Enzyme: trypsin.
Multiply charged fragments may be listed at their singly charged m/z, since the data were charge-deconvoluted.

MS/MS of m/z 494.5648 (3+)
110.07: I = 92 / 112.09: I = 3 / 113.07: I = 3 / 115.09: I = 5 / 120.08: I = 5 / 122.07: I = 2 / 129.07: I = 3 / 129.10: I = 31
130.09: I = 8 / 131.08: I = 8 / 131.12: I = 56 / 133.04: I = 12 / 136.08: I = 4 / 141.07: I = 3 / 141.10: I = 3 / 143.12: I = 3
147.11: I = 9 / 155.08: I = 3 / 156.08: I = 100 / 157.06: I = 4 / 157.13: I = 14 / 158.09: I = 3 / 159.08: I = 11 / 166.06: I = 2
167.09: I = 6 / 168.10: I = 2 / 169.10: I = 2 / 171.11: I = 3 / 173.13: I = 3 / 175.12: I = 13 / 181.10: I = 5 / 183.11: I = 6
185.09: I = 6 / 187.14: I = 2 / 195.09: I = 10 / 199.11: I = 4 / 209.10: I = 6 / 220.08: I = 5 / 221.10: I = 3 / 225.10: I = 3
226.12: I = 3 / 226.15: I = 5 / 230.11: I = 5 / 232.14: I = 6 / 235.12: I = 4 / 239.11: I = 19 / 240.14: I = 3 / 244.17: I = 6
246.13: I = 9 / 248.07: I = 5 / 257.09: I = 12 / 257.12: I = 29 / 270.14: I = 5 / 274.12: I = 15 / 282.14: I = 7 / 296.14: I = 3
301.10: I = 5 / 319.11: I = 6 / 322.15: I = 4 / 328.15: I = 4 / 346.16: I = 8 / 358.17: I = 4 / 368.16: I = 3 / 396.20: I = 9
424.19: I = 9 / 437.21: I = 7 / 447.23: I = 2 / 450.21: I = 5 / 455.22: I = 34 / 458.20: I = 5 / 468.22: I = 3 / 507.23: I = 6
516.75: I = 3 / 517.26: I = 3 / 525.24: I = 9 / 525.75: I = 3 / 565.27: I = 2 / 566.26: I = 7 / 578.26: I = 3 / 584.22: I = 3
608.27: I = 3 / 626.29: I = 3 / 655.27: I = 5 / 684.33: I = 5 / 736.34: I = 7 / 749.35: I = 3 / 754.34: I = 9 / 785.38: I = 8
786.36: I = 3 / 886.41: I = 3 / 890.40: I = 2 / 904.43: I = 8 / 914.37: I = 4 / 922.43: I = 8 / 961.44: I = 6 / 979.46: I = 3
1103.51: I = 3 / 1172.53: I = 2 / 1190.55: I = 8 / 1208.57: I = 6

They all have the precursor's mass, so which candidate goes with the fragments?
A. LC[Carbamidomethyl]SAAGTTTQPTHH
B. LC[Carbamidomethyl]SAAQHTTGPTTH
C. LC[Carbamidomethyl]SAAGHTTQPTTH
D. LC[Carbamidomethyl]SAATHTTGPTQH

(C)

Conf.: 99%
Explained peaks:
y1: 156.08
immonium H: 110.07
y4: 455.22
y2: 257.12
y2-H2O: 239.11
b2: 274.12
immonium C(cam): 133.04
int(SA): 159.08
int(GH): 195.09
a2: 246.13
y7: 785.38
y8: 922.43
y8-H2O: 904.43
int(SA-CO): 131.08
y12-H2O: 1190.55
y5-NH3: 566.26
y4-H2O: 437.21
int(C[Carbamidomethyl]SA): 319.11
y12: 1208.57
int(GH-CO): 167.09
b9²⁺: 450.21
y6: 684.33
int(C[Carbamidomethyl]SA-H2O): 301.10
int(TQ): 230.11
int(PT-H2O): 181.10
int(C[Carbamidomethyl]S-CO): 220.08
int(C[Carbamidomethyl]S): 248.07
int(PT): 199.11
y3: 358.17
int(HTTQ): 468.22
y11-H2O: 1103.51
int(GHT): 296.14
y10-H2O²⁺: 516.75
y2²⁺: 129.07
int(PT-CO): 171.11
int(SA-H2O): 141.07
int(QP): 226.12
y9: 979.46
y10²⁺: 525.75
y5-H2O: 565.27